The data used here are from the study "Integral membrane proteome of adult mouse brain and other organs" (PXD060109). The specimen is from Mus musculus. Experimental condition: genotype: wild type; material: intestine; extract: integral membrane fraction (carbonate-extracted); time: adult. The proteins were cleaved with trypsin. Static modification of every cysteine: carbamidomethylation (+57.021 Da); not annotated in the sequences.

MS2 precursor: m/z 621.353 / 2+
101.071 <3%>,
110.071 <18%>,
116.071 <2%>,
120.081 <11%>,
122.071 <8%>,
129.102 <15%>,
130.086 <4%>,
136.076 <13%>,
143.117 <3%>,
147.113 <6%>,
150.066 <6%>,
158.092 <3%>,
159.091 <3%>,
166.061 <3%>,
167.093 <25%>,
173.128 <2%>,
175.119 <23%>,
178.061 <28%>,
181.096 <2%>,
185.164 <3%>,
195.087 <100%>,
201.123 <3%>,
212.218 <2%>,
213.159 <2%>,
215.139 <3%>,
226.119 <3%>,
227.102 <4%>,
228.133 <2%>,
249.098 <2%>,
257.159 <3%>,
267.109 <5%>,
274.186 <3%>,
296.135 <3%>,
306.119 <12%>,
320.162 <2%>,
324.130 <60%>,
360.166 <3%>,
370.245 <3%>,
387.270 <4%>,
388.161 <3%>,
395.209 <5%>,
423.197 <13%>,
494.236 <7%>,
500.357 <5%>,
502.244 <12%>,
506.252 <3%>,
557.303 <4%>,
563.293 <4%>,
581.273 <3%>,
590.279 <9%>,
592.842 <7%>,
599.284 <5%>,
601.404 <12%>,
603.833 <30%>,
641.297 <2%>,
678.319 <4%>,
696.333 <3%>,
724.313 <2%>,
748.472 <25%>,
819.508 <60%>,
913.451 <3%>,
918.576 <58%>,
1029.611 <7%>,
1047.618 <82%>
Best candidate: GHEVAFTILVR
Assignment confidence: confident
PTMs: none; Share of listed intensity explained: 73%; Taxon: Mus musculus; Precursor neutral mass: 1240.691 Da; Order taken from the database: none
Explained peaks:
mz,ion
110.071,imm(H)
120.081,imm(F)
158.092,y1-NH3
167.093,a2
175.119,y1
185.164,int. LV-CO
195.087,b2
213.159,int. LV
215.139,int. TI
249.098,int. HE-H2O
257.159,y2-NH3
267.109,int. HE
274.186,y2
296.135,a3
306.119,b3-H2O
320.162,int. AFT
324.130,b3
370.245,y3-NH3
387.270,y3
423.197,b4
494.236,b5
500.357,y4
592.842,y10++
601.404,y5
641.297,b6
748.472,y6
819.508,y7
918.576,y8
1029.611,y9-H2O
1047.618,y9